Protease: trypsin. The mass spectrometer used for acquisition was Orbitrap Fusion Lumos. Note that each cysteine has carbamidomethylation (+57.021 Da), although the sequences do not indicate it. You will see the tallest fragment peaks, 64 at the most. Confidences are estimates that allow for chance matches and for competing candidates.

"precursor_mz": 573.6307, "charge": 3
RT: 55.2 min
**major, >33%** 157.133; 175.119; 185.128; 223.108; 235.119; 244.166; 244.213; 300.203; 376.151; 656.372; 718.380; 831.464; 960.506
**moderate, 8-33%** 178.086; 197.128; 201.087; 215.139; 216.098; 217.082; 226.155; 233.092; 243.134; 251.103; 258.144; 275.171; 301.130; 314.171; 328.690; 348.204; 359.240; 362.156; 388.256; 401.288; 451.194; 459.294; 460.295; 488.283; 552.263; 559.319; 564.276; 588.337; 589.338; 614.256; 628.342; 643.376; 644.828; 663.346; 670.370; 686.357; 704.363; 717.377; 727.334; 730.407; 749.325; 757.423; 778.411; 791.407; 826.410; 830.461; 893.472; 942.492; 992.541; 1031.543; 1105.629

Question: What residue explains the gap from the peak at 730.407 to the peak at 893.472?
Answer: The residue mass of tyrosine (Y) is 163.063, which matches the gap of 163.065.

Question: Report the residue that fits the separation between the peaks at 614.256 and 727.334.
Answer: A gap of 113.078 fits leucine or isoleucine (L/I), residue mass 113.084.

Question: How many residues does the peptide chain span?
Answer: Number of residues: 15.

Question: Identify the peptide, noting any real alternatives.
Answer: YSEPHLVYSASQIPK
Confidence in the match: 99%

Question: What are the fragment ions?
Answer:
| m/z | ion |
|---|---|
| 244.166 | y2 |
| 643.376 | y6 |
| 730.407 | y7 |
| 893.472 | y8 |
| 992.541 | y9 |
| 1105.629 | y10 |
| 670.370 | y12++ |
| 778.411 | y14++ |
| 251.103 | b2 |
| 614.256 | b5 |
| 727.334 | b6 |
| 826.410 | b7 |
| 226.155 | y2-H2O |
| 233.092 | b2-H2O |
| 223.108 | a2 |
| 348.204 | int. PHL |
| 451.194 | int. SEPH |

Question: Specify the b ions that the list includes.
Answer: b2, b5, b6 and b7.

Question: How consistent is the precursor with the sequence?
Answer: The deviation from the calculated m/z of 573.6298 is +1.6 ppm.